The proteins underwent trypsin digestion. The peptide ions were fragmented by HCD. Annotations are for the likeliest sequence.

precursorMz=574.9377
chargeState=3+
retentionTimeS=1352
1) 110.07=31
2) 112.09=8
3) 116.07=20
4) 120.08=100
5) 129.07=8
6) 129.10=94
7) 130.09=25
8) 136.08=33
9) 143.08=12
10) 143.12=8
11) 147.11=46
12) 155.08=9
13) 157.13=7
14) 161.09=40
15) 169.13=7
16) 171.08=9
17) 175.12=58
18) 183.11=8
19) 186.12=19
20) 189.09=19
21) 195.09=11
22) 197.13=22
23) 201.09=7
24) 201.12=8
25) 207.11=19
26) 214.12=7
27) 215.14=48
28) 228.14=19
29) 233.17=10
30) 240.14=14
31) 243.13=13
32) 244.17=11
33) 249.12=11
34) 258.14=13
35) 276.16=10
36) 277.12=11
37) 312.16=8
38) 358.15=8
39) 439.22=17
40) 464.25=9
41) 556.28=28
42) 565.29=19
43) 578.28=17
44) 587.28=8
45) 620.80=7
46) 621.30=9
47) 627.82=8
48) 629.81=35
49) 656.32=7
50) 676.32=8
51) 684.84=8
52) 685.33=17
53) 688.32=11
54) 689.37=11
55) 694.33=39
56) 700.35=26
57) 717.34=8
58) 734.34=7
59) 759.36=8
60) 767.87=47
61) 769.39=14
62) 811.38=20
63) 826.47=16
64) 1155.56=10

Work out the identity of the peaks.
y1 +R at 175.12 | y6 at 700.35 | y8²⁺ +AR at 464.25 | y9²⁺ +W[Oxidation] at 565.29 | y10²⁺ +E at 629.81 | y11²⁺ +E at 694.33 | y12²⁺ +F at 767.87 | y13²⁺ +S at 811.38 | b2 +TS at 189.09 | y9-H2O²⁺ at 556.28 | y10-H2O²⁺ at 620.80 | y11-H2O²⁺ at 685.33 | y12-NH3²⁺ at 759.36 | b2-H2O at 171.08 | a2 at 161.09 | internal PG at 155.08 | internal GH at 195.09 | internal FE-CO at 249.12 | internal FE at 277.12 | Imm-H at 110.07 | Imm-R-NH3 at 112.09 | Imm-F at 120.08 | y10-H2O²⁺+i at 621.30

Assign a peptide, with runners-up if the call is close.
TSFEEW[Oxidation]ARPGHFSR
Estimated probability: 0.90

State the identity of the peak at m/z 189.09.
The ion b2 gives the peak at m/z 189.09; it corresponds to the first 2 residues (TS), charge 1+.

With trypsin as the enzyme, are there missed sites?
None were missed.